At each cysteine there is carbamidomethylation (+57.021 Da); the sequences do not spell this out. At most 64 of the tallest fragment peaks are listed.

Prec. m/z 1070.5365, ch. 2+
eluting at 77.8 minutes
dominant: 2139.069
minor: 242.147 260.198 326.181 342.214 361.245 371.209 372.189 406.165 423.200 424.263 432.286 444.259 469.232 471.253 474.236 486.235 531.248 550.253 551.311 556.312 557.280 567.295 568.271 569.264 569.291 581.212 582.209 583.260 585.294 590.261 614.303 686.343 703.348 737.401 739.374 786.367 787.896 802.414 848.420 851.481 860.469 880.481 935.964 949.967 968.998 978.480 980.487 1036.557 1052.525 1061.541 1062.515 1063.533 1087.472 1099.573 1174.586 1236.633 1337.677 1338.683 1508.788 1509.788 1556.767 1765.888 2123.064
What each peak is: none made
Peptide: no reliable match
Precursor neutral mass: 2139.058 Da

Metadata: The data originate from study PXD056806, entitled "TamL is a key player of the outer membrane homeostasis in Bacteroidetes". Sampled organism(s): Flavobacterium johnsoniae. Sample details: medium: CYE medium. The peptides come from proteins digested with trypsin. Mass spectrometer used: timsTOF Pro.